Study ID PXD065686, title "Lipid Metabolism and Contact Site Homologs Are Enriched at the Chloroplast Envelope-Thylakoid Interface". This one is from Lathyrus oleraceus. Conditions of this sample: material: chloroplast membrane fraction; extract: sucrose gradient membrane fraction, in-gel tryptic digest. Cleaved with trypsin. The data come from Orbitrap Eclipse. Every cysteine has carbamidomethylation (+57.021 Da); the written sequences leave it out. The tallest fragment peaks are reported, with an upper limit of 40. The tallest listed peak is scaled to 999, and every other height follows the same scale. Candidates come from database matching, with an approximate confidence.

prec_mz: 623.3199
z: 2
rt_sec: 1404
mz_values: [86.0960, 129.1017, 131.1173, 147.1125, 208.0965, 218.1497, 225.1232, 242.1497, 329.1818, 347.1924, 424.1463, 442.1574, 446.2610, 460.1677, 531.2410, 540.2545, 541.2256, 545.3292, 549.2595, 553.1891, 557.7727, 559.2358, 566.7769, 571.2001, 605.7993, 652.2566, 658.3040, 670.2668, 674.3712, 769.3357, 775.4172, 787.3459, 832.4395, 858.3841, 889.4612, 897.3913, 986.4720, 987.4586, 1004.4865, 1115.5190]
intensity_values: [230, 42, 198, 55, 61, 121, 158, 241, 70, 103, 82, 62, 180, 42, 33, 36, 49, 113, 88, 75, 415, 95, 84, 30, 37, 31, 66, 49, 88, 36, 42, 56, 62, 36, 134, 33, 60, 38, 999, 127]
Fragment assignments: 147.11 -> y1 +K, 218.15 -> y2 +A, 347.19 -> y3 +E, 446.26 -> y4 +V, 545.33 -> y5 +V, 674.37 -> y6 +E, 775.42 -> y7 +T, 832.44 -> y8 +G, 889.46 -> y9 +G, 1004.49 -> y10 +N[Deamidated], 566.78 -> y11^2 +Q, 242.15 -> b2 +IQ, 129.10 -> y1-H2O, 986.47 -> y10-H2O, 987.46 -> y10-NH3, 1115.52 -> y11-NH3, 557.77 -> y11-H2O^2, 225.12 -> b2-NH3, 329.18 -> a3, 86.10 -> Imm-L/I
Likeliest peptide: IQN[Deamidated]GGTEVVEAK - 99%
Calculated monoisotopic mass: 1244.6248 Da
Share of listed intensity explained: 74%
Cleavages seen: 11 of 11
Precursor neutral mass: 1244.625 Da
Stretches of unproven order: none